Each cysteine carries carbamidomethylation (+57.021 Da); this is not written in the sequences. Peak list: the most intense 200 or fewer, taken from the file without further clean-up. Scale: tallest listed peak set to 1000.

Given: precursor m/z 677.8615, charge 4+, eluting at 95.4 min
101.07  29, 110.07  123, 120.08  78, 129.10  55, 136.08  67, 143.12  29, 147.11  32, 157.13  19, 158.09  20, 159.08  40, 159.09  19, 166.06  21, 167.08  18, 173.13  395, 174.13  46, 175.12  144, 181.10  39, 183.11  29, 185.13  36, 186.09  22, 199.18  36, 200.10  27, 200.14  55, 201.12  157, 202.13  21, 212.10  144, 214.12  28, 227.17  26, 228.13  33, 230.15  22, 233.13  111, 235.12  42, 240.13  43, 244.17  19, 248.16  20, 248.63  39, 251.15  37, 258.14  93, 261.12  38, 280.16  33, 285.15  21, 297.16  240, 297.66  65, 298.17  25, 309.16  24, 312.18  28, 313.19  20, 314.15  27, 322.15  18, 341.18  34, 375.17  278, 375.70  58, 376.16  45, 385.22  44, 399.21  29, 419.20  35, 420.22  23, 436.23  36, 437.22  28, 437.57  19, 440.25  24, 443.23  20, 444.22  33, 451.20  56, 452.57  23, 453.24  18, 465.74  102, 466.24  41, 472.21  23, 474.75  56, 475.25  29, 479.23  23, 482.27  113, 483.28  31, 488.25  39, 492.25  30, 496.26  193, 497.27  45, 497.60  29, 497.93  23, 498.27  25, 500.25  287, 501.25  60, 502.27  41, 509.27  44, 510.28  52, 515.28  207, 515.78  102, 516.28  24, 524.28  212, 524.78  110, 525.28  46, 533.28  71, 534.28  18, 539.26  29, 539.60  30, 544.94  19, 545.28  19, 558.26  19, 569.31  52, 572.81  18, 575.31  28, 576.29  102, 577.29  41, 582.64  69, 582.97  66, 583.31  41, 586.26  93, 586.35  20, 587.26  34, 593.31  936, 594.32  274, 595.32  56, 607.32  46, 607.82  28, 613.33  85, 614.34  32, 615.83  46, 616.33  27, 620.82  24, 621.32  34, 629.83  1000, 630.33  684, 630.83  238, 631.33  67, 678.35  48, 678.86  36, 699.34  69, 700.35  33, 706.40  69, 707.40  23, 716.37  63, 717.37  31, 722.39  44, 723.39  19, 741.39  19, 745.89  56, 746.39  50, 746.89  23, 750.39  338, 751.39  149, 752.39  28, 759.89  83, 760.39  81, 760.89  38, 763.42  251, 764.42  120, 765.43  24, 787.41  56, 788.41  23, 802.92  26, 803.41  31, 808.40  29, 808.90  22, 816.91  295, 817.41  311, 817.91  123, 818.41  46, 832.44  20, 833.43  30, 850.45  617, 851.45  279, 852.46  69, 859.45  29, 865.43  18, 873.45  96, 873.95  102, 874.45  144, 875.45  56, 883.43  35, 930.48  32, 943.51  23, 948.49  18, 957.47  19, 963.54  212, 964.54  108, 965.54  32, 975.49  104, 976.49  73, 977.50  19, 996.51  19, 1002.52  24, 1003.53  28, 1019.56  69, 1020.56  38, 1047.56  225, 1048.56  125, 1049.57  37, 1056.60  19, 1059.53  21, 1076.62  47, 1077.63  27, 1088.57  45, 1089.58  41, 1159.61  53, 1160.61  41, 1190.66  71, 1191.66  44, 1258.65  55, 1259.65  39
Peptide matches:
- RVEDIHPTVPNPYNLLSGLPPSHR | secure
Modifications: none
Elemental formula: C121H190N36O35
Calculated monoisotopic mass: 2707.4194 Da
Precursor error: -0.9 ppm
Intensity explained: 82%
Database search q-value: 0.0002
Fragment assignments:
110.07 Imm-H
120.08 b2-NH3²⁺
136.08 Imm-Y
158.09 y1-NH3
173.13 int TV-CO
174.13 int TV-CO 13C
175.12 y1
183.11 int TV-H2O
199.18 int LL-CO
200.14 int NL-CO
201.12 int TV
202.13 int TV 13C
212.10 int PN
227.17 int LL
228.13 int NL
233.13 int PY-CO
235.12 int HP
240.13 int LSG-H2O
248.63 y4²⁺
251.15 int IH
258.14 int LSG
261.12 int PY
297.16 y5²⁺
297.66 y5²⁺ 13C
309.16 int PNP
312.18 y2
322.15 int PSH
375.17 int NPY
375.70 b6²⁺
385.22 b3
399.21 y3
419.20 int PPSH
420.22 b11³⁺
452.57 b12³⁺
465.74 b8-H2O²⁺
466.24 b8-H2O²⁺ 13C
472.21 int PNPY
474.75 b8²⁺
475.25 b8²⁺ 13C
479.23 y4-NH3
482.27 y9²⁺
488.25 int PYNL
496.26 y4
497.27 y4 13C
498.27 y4 13C2
500.25 b4
501.25 b4 13C
509.27 int PTVPN
515.28 b9-H2O²⁺
515.78 b9-H2O²⁺ 13C
516.28 b9-H2O²⁺ 13C2
524.28 b9²⁺
524.78 b9²⁺ 13C
525.28 b9²⁺ 13C2
544.94 b14³⁺
545.28 b14³⁺ 13C
572.81 b10²⁺
575.31 y5-H2O
576.29 y5-NH3
577.29 y5-NH3 13C
582.64 b15³⁺
582.97 b15³⁺ 13C
583.31 b15³⁺ 13C2
586.26 int PNPYN
587.26 int PNPYN 13C
593.31 y5
594.32 y5 13C
595.32 y5 13C2
613.33 b5
614.34 b5 13C
620.82 b11-H2O²⁺
621.32 b11-NH3²⁺
629.83 b11²⁺
630.33 b11²⁺ 13C
630.83 b11²⁺ 13C2
631.33 b11²⁺ 13C3
699.34 int PNPYNL
700.35 int PNPYNL 13C
706.40 y6
707.40 y6 13C
722.39 a6
750.39 b6
751.39 b6 13C
752.39 b6 13C2
759.89 b13²⁺
760.39 b13²⁺ 13C
760.89 b13²⁺ 13C2
763.42 y7
764.42 y7 13C
765.43 y7 13C2
808.40 b14-NH3²⁺
808.90 b14-NH3²⁺ 13C
816.91 b14²⁺
817.41 b14²⁺ 13C
817.91 b14²⁺ 13C2
818.41 b14²⁺ 13C3
832.44 y8-H2O
833.43 y8-NH3
850.45 y8
851.45 y8 13C
852.46 y8 13C2
873.45 b15²⁺
873.95 b15²⁺ 13C
930.48 b8-H2O
948.49 b8
963.54 y9
964.54 y9 13C
965.54 y9 13C2
1019.56 a9
1020.56 a9 13C
1047.56 b9
1048.56 b9 13C
1049.57 b9 13C2
1076.62 y10
1077.63 y10 13C
1190.66 y11
1191.66 y11 13C
1258.65 b11
1259.65 b11 13C

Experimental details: The study covers Homo sapiens and Mus musculus. Sample conditions: strain: Pan02 (pancreatic cancer cell line); material: exosomes from cell culture supernatant; extract: sequential ultracentrifugation, tryptic digest. Digest: trypsin. Spectra were acquired by HCD fragmentation.